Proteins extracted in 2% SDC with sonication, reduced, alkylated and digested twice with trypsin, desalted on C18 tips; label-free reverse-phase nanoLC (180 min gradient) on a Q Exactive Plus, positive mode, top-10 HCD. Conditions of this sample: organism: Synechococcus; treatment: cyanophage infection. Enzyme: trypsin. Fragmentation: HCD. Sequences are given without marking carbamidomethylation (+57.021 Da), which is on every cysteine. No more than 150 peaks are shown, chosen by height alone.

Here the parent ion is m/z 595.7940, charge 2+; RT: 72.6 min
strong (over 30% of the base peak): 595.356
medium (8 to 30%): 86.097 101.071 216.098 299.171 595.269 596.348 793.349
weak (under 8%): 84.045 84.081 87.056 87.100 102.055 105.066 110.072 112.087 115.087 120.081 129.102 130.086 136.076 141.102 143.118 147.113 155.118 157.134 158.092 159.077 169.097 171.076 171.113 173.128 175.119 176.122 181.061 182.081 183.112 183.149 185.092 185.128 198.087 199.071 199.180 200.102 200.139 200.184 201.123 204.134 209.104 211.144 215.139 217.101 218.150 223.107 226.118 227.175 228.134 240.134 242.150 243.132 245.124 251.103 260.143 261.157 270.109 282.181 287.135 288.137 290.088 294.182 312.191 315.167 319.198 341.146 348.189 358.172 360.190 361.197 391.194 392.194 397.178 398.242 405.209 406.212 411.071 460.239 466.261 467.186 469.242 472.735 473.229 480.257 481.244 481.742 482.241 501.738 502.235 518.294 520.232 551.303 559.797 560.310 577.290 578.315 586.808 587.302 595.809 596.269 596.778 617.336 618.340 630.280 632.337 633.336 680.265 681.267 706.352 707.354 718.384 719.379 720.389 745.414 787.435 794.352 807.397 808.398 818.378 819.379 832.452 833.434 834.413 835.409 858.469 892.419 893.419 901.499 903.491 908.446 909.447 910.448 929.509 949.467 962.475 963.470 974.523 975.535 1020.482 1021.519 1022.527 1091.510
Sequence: VAQVLCESRE (prob. 99%)
Modifications: only the fixed ones
Formula: C48H83N15O18S
Precursor error: -2.2 ppm
Explained intensity: 22%
Bonds covered: 7 of 9
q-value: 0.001
Observed mass: 1189.573 Da
Specificity: one end was not made by the enzyme
Order not fixed by the main ion series: S8-E10
Ions assigned:
y3 391.194
y4 520.232
y5 680.265
y6 793.349
y6(2+) 397.178
y7 892.419
y8 1020.482
y9 1091.510
b2 171.113
b3 299.171
b4 398.242
y2-17 287.135
y8-18(2+) 501.738
a2 143.118
int VLCE 502.235
E-18 immonium 84.045
L/I immonium 86.097
Q immonium 101.071
E immonium 102.055
R-17 immonium 112.087
L/I immonium isotope 87.100
y2-17 isotope 288.137
y3 isotope 392.194
y5 isotope 681.267
y6 isotope 794.352
y7 isotope 893.419